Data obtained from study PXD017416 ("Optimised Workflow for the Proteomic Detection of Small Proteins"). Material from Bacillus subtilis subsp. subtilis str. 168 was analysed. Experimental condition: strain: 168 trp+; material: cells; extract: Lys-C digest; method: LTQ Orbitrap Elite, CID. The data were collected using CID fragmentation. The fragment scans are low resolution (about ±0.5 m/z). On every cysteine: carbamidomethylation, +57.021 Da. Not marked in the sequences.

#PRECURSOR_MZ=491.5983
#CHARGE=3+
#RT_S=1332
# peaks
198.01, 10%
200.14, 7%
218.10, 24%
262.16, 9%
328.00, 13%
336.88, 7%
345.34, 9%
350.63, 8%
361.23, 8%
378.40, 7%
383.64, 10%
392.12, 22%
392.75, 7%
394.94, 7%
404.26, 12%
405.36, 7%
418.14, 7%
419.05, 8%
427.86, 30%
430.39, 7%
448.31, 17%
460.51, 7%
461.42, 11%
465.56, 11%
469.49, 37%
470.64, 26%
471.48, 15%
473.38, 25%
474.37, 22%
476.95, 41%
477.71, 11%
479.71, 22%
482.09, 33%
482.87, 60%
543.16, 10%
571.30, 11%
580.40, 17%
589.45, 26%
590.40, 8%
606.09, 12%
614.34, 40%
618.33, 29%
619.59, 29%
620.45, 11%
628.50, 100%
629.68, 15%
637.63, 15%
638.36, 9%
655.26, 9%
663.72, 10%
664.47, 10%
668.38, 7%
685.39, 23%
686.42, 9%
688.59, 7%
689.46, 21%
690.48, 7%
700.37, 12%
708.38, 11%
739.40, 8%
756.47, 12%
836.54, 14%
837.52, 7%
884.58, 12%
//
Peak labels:
628.50 → b12^2
614.34 → b5
589.45 → y6
218.10 → y2
685.39 → b6
637.63 → y13^2
884.58 → b8
756.47 → b7
404.26 → y4
571.30 → y6-H2O
543.16 → b4
663.72 → b13^2
686.42 → b6 iso1
590.40 → y6 iso1
430.39 → y9^2
394.94 → y8^2
668.38 → b6-NH3
Interpretation: [Carbamyl]-RLTEAAAQGKGEAK
P(correct): 70%